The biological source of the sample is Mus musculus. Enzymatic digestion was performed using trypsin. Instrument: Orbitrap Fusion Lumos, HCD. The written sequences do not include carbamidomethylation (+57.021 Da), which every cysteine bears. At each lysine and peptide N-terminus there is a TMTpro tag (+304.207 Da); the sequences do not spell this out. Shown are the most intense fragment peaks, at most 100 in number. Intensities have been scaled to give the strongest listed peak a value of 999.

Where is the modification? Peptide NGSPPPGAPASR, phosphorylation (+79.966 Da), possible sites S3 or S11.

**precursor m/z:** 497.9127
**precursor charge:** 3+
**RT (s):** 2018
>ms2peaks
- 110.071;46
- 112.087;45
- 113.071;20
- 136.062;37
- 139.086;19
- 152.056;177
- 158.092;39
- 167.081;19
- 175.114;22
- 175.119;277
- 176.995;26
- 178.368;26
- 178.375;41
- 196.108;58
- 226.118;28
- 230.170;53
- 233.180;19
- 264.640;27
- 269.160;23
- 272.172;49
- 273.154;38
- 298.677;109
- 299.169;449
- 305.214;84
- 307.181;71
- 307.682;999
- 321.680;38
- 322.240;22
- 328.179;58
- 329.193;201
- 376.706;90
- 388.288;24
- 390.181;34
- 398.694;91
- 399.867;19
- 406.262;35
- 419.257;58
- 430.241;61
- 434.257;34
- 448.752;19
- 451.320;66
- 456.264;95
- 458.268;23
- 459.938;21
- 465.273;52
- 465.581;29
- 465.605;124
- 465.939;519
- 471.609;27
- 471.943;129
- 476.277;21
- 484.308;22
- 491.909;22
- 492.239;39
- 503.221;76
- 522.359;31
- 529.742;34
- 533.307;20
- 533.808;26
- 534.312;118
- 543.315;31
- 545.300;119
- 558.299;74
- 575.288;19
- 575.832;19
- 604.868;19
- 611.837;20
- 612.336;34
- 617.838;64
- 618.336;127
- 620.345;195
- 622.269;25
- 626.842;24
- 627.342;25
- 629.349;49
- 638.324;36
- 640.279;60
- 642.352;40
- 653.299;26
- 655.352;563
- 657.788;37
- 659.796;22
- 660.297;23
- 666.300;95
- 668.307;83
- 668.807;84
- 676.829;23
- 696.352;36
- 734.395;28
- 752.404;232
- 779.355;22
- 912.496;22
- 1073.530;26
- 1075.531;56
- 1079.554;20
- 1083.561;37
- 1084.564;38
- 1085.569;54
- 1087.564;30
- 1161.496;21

There is a fit between y8++ at 376.706, y7 at 655.352 and y8 at 752.404 and S3, and none between y8++ at 376.706, y7 at 655.352 and y8 at 752.404 and S11. So it is S3: NGS(ph)PPPGAPASR.

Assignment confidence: 0.99
Identified fragments:
| m/z | ion |
|---|---|
| 112.087 | imm(R-NH3) |
| 158.092 | y1-NH3 |
| 175.119 | y1 |
| 226.118 | internal PGA |
| 305.214 | tag ion |
| 328.179 | y7++ |
| 376.706 | y8++ |
| 419.257 | b1 |
| 430.241 | y4 |
| 458.268 | b2-H2O |
| 476.277 | b2 |
| 491.909 | precursor-H2O+++ |
| 492.239 | precursor-NH3+++ |
| 545.300 | b3-H3PO4 |
| 558.299 | y6 |
| 638.324 | y7-NH3 |
| 642.352 | b4-H3PO4 |
| 655.352 | y7 |
| 734.395 | y8-H2O |
| 752.404 | y8 |